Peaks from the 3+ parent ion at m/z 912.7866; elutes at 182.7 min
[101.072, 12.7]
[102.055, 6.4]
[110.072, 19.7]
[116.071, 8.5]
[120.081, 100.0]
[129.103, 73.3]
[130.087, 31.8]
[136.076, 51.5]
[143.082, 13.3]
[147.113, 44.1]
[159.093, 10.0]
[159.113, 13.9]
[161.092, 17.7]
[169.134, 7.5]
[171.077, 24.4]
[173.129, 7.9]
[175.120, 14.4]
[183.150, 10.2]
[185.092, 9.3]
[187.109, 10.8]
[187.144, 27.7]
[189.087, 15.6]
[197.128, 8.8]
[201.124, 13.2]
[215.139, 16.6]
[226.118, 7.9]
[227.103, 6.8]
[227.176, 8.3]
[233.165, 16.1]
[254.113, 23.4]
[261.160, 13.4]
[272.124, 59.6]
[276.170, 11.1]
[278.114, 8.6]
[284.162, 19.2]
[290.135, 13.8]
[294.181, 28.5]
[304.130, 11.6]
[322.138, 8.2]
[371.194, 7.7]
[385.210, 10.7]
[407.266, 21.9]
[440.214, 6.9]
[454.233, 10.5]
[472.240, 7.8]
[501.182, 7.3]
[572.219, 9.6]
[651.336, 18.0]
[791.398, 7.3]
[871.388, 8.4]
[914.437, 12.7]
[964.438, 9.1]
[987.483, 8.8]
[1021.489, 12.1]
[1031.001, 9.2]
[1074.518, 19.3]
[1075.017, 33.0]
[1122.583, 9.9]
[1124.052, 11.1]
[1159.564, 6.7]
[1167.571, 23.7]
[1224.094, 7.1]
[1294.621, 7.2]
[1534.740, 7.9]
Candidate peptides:
  TSTLSVSSFFKQEGDRLSDEDLFK (very high)
Molecular formula: C120H186N30O43
Theoretical neutral mass: 2735.3290 Da
Precursor error: +3.3 ppm
Explained intensity: 70%
Cleavages seen: 13 of 23
Species: Homo sapiens
Neutral mass: 2735.338 Da
Order not shown by the fragments: T1-S2, F9-E13, G14-D15, R16-D19, E20-D21
Peak labels: {"imm(F)": 120.08, "y1-H2O": 129.10, "b3-H2O": 272.12, "y1": 147.11, "y18(2+) M+1": 1075.02, "y1-NH3": 130.09, "y2": 294.18, "int TL-CO": 187.14, "b2-H2O": 171.08, "y20(2+)": 1167.57, "y3": 407.27, "y18(2+)": 1074.52, "y5": 651.34, "a2": 161.09, "int TL": 215.14, "int LF-CO": 233.17, "b2": 189.09, "int SV-CO": 159.11, "b3": 290.14, "int LF": 261.16, "int LS": 201.12, "imm(Q)": 101.07, "int SSF-H2O": 304.13, "y19(2+)": 1124.05, "y2-H2O": 276.17, "int SV": 187.11, "b4-H2O": 385.21, "y9": 1122.58, "y17(2+)": 1031.00, "y16(2+)": 987.48, "int TL-H2O": 197.13, "int SSF": 322.14, "int LS-CO": 173.13, "b5-H2O": 472.24, "y11": 1294.62, "imm(E)": 102.06}

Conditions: Sample from Homo sapiens. Sample conditions: material: peripheral blood mononuclear cells; treatment: untreated control; extract: nuclear proteins; method: Q Exactive LC-MS/MS. Proteins were proteolysed with trypsin. Fragmentation: HCD.